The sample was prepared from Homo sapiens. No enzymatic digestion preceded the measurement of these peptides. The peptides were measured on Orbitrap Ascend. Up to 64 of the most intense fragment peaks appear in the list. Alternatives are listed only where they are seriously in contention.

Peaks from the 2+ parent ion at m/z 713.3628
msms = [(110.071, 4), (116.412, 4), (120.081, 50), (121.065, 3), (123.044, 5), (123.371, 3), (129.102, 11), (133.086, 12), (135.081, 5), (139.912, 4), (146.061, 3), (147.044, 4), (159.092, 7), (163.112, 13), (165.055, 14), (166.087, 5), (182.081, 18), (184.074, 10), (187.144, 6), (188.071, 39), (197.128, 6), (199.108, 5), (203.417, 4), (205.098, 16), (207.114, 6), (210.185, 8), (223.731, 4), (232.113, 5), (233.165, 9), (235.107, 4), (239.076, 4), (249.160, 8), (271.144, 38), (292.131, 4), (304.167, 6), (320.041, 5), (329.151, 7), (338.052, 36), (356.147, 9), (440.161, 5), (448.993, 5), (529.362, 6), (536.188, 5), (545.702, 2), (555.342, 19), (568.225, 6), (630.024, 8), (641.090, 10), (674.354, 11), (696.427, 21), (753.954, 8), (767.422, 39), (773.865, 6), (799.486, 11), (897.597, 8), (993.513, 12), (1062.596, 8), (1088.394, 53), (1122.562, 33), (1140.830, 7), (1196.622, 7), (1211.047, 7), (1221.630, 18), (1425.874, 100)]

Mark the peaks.
* 205.10 = y1
* 304.17 = y2
* 555.34 = b4
* 767.42 = b6
* 993.51 = b8
* 1122.56 = b9
* 1221.63 = b10
* 159.09 = imm. W

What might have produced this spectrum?
RVWIPDPEEVW - confident, 99%

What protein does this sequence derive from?
Unconventional myosin-Va (MYO5A, Q9Y4I1), residues 12 to 22 (other genes whose proteins hold it: 1).